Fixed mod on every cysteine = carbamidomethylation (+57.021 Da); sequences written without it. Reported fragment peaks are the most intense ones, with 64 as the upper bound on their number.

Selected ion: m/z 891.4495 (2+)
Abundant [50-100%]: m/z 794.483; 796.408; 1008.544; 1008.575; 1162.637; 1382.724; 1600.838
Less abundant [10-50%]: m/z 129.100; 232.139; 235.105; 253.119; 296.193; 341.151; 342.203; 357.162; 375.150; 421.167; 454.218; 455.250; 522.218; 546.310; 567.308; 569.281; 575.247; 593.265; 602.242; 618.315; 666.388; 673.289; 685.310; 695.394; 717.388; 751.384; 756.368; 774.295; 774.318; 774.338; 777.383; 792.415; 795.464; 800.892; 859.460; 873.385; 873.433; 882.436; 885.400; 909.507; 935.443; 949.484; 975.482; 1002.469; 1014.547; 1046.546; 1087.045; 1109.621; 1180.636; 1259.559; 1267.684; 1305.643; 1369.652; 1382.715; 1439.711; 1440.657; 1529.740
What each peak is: b9 at 1008.575, b15 at 1600.838, b11-H2O at 1162.637, b7 at 796.408, b10 at 1109.621, b13 at 1382.715, b8 at 909.507, y7 at 774.338, y5 at 602.242, b14-H2O 2+ at 756.368, parent-H2O 2+ at 882.436, b14 at 1529.740, b15 2+ at 800.892, b11 at 1180.636, b15-NH3 2+ at 792.415, b12 at 1267.684, y8 at 873.385, y13 at 1439.711, y2 at 253.119, b10-H2O 2+ at 546.310, y6 at 673.289, b5 at 569.281, b8 2+ at 455.250, int. ASDF at 421.167, int. PENILV at 666.388, int. TASD at 375.150, y2-H2O at 235.105, int. PENIL at 567.308
Top candidate: DVKPENILVTASDFAY (prob. 0.99)
PTMs: none
Formula: C81H124N18O27
Theoretical neutral mass: 1780.8883 Da
Mass error: -2.2 ppm
Neutral mass: 1780.884 Da
Specificity: one end was not made by the enzyme

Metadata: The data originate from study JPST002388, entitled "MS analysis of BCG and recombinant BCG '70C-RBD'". The protease here was trypsin. Instrument for these spectra: TripleTOF 5600.